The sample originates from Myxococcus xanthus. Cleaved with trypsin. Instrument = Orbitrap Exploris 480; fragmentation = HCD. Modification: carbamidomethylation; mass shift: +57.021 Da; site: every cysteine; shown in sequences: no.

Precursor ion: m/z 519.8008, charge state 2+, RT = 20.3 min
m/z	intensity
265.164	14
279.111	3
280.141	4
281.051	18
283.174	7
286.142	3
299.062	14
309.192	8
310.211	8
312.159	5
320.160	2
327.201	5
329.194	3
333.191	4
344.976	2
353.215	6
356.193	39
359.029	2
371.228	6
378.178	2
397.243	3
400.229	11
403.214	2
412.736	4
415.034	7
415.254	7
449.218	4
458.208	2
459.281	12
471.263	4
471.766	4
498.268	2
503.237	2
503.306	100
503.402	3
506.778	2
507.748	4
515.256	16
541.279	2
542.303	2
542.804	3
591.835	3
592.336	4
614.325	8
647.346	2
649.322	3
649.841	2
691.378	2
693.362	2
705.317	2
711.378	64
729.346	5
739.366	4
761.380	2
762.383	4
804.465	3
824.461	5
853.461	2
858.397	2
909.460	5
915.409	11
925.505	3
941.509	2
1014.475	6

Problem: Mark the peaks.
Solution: y3 +PGR = 329.194, y4 +A = 400.229, y5 +D = 515.256, y6 +V = 614.325, y7 +P = 711.378, y7^2 = 356.193, y8 +I = 824.461, y8^2 = 412.736, y9 +T = 925.505, y7-18 = 693.362, b3-18 = 310.211, internal VDA = 286.142

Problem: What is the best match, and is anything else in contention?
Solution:
1. LTIPVDAPGR, 0.99
Probably co-isolated: ILYGVVGEGMGHATR (3+), giving y5 = 541.279, y7 = 729.346, y9 = 915.409, y10 = 1014.475